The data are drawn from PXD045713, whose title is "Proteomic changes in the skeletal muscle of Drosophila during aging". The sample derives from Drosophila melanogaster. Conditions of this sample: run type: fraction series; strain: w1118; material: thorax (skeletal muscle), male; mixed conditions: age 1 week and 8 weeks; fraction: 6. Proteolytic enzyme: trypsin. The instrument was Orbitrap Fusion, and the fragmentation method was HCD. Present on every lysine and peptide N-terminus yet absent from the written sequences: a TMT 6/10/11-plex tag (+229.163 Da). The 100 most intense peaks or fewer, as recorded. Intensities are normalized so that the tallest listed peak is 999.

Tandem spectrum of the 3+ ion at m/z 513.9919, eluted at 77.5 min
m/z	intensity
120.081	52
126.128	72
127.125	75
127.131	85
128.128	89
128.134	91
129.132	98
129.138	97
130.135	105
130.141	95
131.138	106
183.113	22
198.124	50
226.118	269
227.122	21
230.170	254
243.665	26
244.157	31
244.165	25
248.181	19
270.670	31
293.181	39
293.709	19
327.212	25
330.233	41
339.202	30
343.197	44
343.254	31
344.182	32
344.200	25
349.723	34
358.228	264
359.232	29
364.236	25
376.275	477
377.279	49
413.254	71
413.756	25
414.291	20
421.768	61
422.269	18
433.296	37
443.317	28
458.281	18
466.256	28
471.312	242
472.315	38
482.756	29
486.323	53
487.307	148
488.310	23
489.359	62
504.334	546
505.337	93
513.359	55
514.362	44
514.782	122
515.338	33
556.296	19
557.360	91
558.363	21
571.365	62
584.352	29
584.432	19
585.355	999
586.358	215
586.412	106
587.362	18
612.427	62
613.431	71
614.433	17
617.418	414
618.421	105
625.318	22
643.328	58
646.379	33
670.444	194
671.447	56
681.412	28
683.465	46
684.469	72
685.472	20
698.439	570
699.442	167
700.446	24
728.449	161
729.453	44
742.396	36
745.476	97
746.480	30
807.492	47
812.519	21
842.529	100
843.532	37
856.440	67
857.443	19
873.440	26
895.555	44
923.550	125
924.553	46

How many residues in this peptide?
Length: 9 residues.

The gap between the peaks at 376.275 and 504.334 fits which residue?
The difference is 128.059, which corresponds to glutamine (Q), residue mass 128.059.

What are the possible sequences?
QLNLPQIQK, 99%

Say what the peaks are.
585.355 → b3
698.439 → b4
504.334 → y2
376.275 → y1
617.418 → y3
226.118 → internal-PQ
358.228 → b1
230.170 → intact tag
471.312 → b2
586.358 → b3+i
670.444 → a4
699.442 → b4+i
728.449 → y4-17
487.307 → y2-17
923.550 → b6
131.138 → reporter ion
130.135 → reporter ion
618.421 → y3+i
842.529 → y5
129.132 → reporter ion
745.476 → y4
129.138 → reporter ion
130.141 → reporter ion
505.337 → y2+i
557.360 → a3
128.134 → reporter ion
128.128 → reporter ion
127.131 → reporter ion
127.125 → reporter ion
126.128 → reporter ion
413.254 → y5-17^2
421.768 → y5^2
671.447 → a4+i
486.323 → y2-18
198.124 → internal-PQ-28
377.279 → y1+i
924.553 → b6+i
729.453 → y4-17+i
895.555 → a6
330.233 → a1
472.315 → b2+i
843.532 → y5+i
244.157 → y2-17^2
339.202 → internal-LPQ
746.480 → y4+i
359.232 → b1+i
681.412 → b4-17
443.317 → a2
413.756 → y5-17^2+i
700.446 → b4+2i
488.310 → y2-17+i
227.122 → internal-PQ+i
558.363 → a3+i
422.269 → y5^2+i
587.362 → b3+2i

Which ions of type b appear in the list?
b1, b2, b3, b4 and b6.

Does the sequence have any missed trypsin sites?
None were missed.

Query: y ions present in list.
y1, y2, y3, y4 and y5.

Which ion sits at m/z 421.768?
The peak at m/z 421.768 is assigned to y5^2, which represents the last 5 residues (PQIQK), charge 2+.